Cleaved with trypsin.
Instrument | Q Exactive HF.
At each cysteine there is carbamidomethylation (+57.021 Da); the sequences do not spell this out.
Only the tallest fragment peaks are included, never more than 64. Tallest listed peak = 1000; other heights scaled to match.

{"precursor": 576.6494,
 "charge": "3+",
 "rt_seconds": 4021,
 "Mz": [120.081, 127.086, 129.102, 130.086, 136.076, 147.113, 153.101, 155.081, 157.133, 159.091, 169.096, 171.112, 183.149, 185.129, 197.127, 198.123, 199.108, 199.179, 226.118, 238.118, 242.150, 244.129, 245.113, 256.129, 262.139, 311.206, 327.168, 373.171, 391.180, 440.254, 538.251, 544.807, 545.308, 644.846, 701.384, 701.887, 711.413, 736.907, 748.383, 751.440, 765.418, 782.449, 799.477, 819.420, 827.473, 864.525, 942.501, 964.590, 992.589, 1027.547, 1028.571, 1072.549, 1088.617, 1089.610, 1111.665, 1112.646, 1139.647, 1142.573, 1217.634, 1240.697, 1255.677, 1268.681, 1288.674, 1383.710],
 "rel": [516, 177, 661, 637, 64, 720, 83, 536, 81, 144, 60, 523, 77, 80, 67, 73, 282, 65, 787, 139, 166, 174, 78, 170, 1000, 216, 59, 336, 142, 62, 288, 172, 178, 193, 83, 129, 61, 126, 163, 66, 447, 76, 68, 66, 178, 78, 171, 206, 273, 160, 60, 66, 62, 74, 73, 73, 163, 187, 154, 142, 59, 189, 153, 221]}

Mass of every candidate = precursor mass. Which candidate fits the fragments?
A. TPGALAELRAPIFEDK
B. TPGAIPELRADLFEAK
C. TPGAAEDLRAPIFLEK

A
Matched b and y ion counts: 18 for A, 10 for B and 7 for C.

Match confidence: firm
Ion assignments:
120.08 → immonium F
127.09 → internal PG-CO
129.10 → y(1)-H2O+
130.09 → y(1)-NH3+
147.11 → y(1)+
155.08 → internal PG
157.13 → internal AL-CO
169.10 → internal AP
171.11 → a(2)+
185.13 → internal AL
199.11 → b(2)+
226.12 → internal PGA
238.12 → b(3)-H2O+
242.15 → internal GAL
244.13 → y(2)-H2O+
245.11 → y(2)-NH3+
256.13 → b(3)+
262.14 → y(2)+
327.17 → b(4)+
373.17 → y(3)-H2O+
391.18 → y(3)+
440.25 → b(5)+
538.25 → y(4)+
544.81 → y(9)++
545.31 → y(9)++ isotope
644.85 → y(11)++
701.38 → y(12)++
701.89 → y(12)++ isotope
736.91 → y(13)++
748.38 → y(6)+
765.42 → y(14)++
819.42 → y(7)+
1088.62 → y(9)+
1217.63 → y(10)+
1288.67 → y(11)+